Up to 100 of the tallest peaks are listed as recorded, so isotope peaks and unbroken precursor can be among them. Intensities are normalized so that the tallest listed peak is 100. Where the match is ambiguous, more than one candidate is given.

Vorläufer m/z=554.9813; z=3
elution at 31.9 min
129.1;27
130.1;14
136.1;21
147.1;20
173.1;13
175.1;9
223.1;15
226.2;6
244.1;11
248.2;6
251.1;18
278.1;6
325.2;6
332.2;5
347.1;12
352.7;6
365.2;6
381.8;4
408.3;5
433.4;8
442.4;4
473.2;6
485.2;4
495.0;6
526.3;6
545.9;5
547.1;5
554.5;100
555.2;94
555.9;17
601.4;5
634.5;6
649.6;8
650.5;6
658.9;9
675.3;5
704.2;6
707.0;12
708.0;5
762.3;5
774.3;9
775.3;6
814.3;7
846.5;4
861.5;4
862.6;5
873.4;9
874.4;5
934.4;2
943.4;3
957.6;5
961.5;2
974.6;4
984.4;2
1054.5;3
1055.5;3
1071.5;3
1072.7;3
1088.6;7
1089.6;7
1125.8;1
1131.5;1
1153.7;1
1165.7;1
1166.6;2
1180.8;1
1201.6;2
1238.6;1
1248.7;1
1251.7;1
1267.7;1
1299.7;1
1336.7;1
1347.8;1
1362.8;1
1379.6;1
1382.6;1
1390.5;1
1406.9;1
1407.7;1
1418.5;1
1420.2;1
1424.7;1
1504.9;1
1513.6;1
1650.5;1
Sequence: HLNPINLVDRGSVTK (confident)
Modifications: none
Molecular formula: C72H123N23O22
Theoretical neutral mass: 1661.9213 Da
Intensity explained: 28%
Backbone bonds with an ion: 10 of 14
Observed mass: 1661.922 Da
Stretches of unproven order: H1-L2, D9-S12
Fragment assignments: 129.1 = y1-18 | 147.1 = y1 | 223.1 = a2 | 248.2 = y2 | 251.1 = b2 | 347.1 = y3 | 365.2 = b3 | 381.8 = y7^2 | 442.4 = b8-18^2 | 473.2 = y5-18 | 601.4 = y11^2 | 649.6 = y12^2 or b12-18^2 | 658.9 = b12^2 | 707.0 = y13^2 | 762.3 = y7 | 861.5 = y8 | 974.6 = y9 | 1071.5 = y10-17 | 1072.7 = y10-17 iso1 | 1088.6 = y10 | 1201.6 = y11 | 1299.7 = b12-17

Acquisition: Organism(s): Xenopus laevis. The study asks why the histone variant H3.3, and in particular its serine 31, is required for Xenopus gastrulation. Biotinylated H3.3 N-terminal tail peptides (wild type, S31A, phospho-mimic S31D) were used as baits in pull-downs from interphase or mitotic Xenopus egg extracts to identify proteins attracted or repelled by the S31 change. The sample: material: egg extract; extract: biotinylated H3.3 N-terminal tail peptide pull-down, streptavidin beads. Enzymatic digestion was performed using trypsin. Acquired on Orbitrap Fusion with HCD. MS2 resolution: low (0.5 m/z tolerance).